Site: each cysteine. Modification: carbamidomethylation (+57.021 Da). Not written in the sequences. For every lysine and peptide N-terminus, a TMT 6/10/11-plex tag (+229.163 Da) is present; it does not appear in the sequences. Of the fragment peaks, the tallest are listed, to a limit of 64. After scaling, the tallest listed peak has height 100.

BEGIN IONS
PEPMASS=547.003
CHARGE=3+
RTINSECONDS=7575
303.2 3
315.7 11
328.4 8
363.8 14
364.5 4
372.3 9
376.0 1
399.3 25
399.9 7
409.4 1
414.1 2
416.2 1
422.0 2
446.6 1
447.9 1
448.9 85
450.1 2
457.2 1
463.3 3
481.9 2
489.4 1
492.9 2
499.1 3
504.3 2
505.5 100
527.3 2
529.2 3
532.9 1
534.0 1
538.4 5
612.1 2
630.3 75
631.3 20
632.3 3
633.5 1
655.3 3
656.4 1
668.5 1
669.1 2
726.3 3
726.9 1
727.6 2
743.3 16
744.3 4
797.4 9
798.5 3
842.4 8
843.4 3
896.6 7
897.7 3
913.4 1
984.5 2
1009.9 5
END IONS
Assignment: ALIQAAVLPMVQR
How sure: firm
Modified residues: only the fixed ones
Calculated monoisotopic mass: 1637.9854 Da
Explained intensity: 86%
Order taken from the database: A1-I3, P9-V11, Q12-R13
Ions assigned:
  303.2 y2
  630.3 y5
  315.7 y5^2
  743.3 y6
  372.3 y6^2
  842.4 y7
  527.3 b3
  655.3 b4
  328.4 b4^2
  797.4 b6
  399.3 b6^2
  896.6 b7
  448.9 b7^2
  505.5 b8^2
  669.1 b11^2
  363.8 b5^2 or y6-NH3^2
  631.3 y5+i
  656.4 b4+i
  744.3 y6+i
  798.5 b6+i
  843.4 y7+i
  897.7 b7+i

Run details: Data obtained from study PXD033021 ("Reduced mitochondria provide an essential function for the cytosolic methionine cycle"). The biological source of the sample is Paratrimastix pyriformis. Sample details: material: cells; tmt channels: differential centrifugation subcellular fractions (LOPIT). For digestion, trypsin was used. Mass spectrometer Orbitrap Fusion, fragmentation CID. Fragment m/z values are accurate only to about 0.5.